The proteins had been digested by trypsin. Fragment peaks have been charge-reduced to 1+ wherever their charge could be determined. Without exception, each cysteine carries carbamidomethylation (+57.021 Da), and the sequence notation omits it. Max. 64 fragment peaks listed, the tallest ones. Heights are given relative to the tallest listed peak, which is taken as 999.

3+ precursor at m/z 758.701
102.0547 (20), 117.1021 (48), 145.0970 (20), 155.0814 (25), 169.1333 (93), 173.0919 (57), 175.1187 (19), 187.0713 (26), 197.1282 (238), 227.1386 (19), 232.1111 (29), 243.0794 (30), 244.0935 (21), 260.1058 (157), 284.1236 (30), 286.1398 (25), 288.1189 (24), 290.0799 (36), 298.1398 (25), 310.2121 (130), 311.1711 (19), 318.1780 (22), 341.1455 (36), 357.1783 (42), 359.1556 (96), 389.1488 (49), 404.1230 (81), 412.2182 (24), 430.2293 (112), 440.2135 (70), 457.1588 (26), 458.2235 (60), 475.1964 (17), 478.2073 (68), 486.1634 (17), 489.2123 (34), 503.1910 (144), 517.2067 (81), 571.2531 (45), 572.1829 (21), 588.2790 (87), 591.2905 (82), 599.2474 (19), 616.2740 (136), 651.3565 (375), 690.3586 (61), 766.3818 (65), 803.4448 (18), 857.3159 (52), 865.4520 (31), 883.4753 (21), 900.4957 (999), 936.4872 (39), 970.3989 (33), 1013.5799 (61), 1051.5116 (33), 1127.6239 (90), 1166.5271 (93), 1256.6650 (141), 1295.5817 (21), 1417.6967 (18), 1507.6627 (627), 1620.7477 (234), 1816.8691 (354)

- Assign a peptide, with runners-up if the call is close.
  ATEGVPVLPDEDDAVDPHLER
Reliability: confident, 99%

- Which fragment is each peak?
  imm E 102.05
a2 145.10
b2-H2O 155.08
b2 173.09
y1 175.12
b3-H2O 284.12
int(EGV) 286.14
int(TEG) 288.12
int(PVL) 310.21
b4-H2O 341.15
b4 359.16
a5 430.23
b5-H2O 440.21
int(PDED) 457.16
b5 458.22
int(PDEDD) 572.18
y5 651.36
y6 766.38
y7 865.45
y8 936.49
y9 1051.51
y11 1295.58
y13 1507.66
y14 1620.75
y16 1816.87